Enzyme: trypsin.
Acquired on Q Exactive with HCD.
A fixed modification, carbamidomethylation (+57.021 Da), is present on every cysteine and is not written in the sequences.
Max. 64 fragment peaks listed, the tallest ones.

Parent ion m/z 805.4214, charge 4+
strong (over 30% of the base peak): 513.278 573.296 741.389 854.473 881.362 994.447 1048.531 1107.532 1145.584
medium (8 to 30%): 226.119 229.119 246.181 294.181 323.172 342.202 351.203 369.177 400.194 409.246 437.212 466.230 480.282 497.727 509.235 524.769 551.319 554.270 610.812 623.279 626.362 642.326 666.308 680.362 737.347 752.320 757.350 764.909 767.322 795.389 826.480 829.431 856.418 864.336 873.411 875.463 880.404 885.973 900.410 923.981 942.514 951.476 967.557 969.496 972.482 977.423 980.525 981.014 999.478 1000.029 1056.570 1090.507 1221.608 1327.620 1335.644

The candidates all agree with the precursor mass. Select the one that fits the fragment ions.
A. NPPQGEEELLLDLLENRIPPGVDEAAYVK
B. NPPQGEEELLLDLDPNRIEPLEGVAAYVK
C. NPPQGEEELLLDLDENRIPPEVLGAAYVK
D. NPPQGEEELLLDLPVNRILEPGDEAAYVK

Answer A: NPPQGEEELLLDLLENRIPPGVDEAAYVK. The b and y ions that match come to 24 for A, 15 for B, 15 for C and 17 for D.

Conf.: 0.98
Peak annotations:
226.119  internal PQ
229.119  internal LD
246.181  y2
323.172  internal PPQ
342.202  internal LLD
351.203  internal PPGV
369.177  internal PGVD
400.194  internal ENR
409.246  y3
437.212  b4
466.230  internal PPGVD
480.282  y4
509.235  internal PPQGE
513.278  internal LENR
524.769  y10++
551.319  y5
573.296  y11++
623.279  b6
680.362  y6
752.320  b7
764.909  y14++
795.389  y7
829.431  y15++
864.336  b8-NH3
881.362  b8
885.973  y16++
942.514  y17++
951.476  y9
972.482  b17-NH3++
977.423  b9-NH3
994.447  b9
1000.029  y18++
1048.531  y10
1056.570  y19++
1090.507  b10-NH3
1107.532  b10
1145.584  y11
1335.644  b12